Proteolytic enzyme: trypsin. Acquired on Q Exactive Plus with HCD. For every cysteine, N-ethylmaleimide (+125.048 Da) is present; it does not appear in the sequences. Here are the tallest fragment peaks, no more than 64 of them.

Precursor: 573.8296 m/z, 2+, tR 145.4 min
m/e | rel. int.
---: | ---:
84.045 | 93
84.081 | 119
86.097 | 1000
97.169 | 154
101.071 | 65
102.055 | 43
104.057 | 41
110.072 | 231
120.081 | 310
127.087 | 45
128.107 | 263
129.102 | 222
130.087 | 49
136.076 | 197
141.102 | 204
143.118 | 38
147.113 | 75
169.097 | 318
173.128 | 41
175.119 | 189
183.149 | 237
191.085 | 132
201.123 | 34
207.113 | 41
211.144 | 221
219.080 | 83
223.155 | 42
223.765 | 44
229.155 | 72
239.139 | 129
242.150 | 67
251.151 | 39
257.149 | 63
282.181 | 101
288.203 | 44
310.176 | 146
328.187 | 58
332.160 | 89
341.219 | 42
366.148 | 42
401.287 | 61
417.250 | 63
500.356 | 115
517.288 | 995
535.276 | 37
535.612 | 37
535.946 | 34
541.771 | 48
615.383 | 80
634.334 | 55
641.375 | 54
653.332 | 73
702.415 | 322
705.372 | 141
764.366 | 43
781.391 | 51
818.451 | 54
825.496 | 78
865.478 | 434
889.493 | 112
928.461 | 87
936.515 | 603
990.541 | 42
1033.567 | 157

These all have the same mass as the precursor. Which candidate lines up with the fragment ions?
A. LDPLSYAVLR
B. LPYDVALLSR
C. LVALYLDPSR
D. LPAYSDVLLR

Final answer: D, LPAYSDVLLR. Ion types: b and y; matched: 4 for A, 5 for B, 3 for C and 12 for D.

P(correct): 99%
Explained peaks: {"86.097": "L/I immonium", "517.288": "y9++", "936.515": "y8+", "865.478": "y7+", "702.415": "y6+", "169.097": "int. PA", "183.149": "a2+", "211.144": "b2+", "141.102": "int. PA-CO", "136.076": "Y immonium", "175.119": "y1+", "1033.567": "y9+", "500.356": "y4+", "282.181": "b3+", "332.160": "int. PAY", "615.383": "y5+", "401.287": "y3+", "328.187": "int. DVL", "288.203": "y2+"}